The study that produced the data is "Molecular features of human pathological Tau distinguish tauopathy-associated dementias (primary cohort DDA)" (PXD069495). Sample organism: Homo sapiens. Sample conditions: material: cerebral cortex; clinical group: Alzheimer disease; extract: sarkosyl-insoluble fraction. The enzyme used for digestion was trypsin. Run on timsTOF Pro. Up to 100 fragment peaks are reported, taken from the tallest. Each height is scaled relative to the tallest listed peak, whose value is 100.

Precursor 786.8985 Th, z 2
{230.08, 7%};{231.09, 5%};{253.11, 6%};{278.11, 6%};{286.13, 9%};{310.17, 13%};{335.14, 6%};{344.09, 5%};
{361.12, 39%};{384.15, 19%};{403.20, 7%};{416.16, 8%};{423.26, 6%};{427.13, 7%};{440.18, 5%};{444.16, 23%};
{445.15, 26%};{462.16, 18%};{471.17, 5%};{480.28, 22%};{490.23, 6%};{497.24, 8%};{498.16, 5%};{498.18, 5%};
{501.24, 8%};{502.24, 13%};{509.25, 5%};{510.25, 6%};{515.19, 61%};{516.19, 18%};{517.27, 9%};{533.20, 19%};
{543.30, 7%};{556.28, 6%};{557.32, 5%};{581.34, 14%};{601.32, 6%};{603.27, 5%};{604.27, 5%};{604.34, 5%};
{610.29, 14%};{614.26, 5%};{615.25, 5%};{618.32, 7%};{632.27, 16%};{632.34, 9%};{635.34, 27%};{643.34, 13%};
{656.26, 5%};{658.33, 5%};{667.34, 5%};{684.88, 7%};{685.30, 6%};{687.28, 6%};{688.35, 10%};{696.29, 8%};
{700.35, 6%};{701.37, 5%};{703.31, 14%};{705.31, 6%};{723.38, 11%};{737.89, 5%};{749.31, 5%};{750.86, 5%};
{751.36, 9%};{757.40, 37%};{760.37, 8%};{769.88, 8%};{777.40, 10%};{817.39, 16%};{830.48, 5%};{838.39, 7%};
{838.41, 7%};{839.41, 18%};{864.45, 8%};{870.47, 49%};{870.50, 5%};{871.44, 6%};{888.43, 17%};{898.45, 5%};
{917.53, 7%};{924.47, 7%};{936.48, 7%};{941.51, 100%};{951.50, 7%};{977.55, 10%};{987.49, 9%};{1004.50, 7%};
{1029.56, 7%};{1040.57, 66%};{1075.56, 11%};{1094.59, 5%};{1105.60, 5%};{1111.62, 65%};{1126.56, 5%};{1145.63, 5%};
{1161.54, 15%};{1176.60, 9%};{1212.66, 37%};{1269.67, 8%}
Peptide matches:
1. NDMTAVALNYGIYK (99%)
Modified residues: none | Molecular formula: C70H109N17O22S | Monoisotopic mass: 1571.7654 Da | Error: +10.8 ppm | Bond coverage: 11 of 13 | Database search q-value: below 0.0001 | Protein: Heat shock protein 105 kDa (HSPH1, Q92598) | Taxon: Homo sapiens | Precursor neutral mass: 1571.782 Da | Residues whose order the peaks leave open: N1-D2, Y13-K14
Fragment matches:
y2 310.17
y3 423.26
y4 480.28
y5 643.34
y6 757.40
y7 870.47
y8 941.51
y9 1040.57
y10 1111.62
y11 1212.66
b2 230.08
b3 361.12
b4 462.16
b5 533.20
b6 632.27
b7 703.31
y8-NH3 924.47
y10-NH3 1094.59
b3-NH3 344.09
b4-H2O 444.16
b5-H2O 515.19
b6-H2O 614.26
b6-NH3 615.25
b7-H2O 685.30
int(NY) 278.11
int(NYG) 335.14
int(MTAV) 403.20
int(YGIY) 497.24